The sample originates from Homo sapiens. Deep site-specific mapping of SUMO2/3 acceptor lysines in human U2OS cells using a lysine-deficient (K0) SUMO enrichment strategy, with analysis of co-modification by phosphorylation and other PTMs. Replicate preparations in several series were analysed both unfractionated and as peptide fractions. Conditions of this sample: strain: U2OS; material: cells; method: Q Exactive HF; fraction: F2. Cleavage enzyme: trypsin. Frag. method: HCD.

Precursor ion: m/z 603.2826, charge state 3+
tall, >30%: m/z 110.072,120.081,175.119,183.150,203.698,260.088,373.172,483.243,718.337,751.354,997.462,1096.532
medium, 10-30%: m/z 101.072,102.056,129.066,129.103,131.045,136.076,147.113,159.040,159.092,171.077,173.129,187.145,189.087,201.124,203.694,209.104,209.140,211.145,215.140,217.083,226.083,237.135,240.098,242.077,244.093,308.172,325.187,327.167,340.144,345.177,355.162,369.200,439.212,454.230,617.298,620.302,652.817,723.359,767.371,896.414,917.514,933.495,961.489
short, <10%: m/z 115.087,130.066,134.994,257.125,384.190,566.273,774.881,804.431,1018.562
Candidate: (+43.01)-DTIMAHVTEFHNGHR
Assignment confidence: firm, 99%
Mods: carbamylation on the N-terminus
Calculated mass: 1806.8220 Da
Mass error: +2.2 ppm
Source protein: E3 SUMO-protein ligase ZNF451 (ZNF451, Q9Y4E5)
Residues: 544-558
Protein's organism: Homo sapiens
Peak annotations:
175.119	y1
369.200	y3
483.243	y4
620.302	y5
767.371	y6
384.190	y6^2+
896.414	y7
997.462	y8
1096.532	y9
617.298	y10^2+
652.817	y11^2+
718.337	y12^2+
774.881	y13^2+
159.040	b1
260.088	b2
373.172	b3
242.077	b2-H2O
355.162	b3-H2O
131.045	a1
345.177	a3
173.129	internal-VT-CO
187.145	internal-TI-CO
201.124	internal-VT
209.104	internal-AH
209.140	internal-HV-CO
215.140	internal-TI
237.135	internal-HV
308.172	internal-AHV
340.144	internal-MAH
439.212	internal-MAHV
102.056	imm. E
110.072	imm. H
120.081	imm. F